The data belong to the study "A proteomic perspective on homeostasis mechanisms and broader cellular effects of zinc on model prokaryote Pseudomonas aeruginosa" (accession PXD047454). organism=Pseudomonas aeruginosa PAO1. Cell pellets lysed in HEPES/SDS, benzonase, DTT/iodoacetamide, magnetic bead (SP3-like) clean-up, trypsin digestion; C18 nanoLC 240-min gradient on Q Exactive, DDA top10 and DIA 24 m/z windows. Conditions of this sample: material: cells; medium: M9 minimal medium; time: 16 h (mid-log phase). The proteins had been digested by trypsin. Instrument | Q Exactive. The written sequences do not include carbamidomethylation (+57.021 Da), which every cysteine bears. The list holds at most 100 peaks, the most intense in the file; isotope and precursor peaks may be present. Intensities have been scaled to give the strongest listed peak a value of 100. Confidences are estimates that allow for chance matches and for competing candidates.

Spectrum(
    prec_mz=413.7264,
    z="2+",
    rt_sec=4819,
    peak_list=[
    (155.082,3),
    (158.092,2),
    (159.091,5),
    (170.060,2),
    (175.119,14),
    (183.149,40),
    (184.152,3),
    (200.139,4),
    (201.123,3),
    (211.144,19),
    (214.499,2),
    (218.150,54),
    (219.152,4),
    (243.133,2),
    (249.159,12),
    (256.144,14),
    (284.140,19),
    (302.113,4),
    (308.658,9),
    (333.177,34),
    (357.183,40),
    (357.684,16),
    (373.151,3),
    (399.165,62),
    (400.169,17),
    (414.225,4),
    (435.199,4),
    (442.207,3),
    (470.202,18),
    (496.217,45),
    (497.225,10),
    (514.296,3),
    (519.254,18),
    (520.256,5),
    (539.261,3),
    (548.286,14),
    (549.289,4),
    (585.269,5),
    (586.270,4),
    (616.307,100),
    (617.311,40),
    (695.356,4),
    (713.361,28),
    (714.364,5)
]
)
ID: LPPWDAK (99%)
Mass error: -0.3 ppm
Share of listed intensity explained: 88%
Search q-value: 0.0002
From protein: Energy-dependent translational throttle protein EttA (ettA, Q9HVJ1)
Marked peaks: y2 = 218.150 | y3 = 333.177 | y4 = 519.254 | y5 = 616.307 | y5²⁺ = 308.658 | y6 = 713.361 | y6²⁺ = 357.183 | b2 = 211.144 | y2-H2O = 200.139 | y2-NH3 = 201.123 | y6-H2O = 695.356 | a2 = 183.149 | int(PW-CO) = 256.144 | int(PW) = 284.140 | int(WD) = 302.113 | int(WDA) = 373.151 | int(PWD) = 399.165 | int(PWDA) = 470.202 | int(PPWD) = 496.217 | imm W = 159.091 | a2 13C = 184.152 | y2 13C = 219.152 | y6²⁺ 13C = 357.684 | int(PWD) 13C = 400.169 | int(PPWD) 13C = 497.225 | y4 13C = 520.256 | y5 13C = 617.311 | y6 13C = 714.364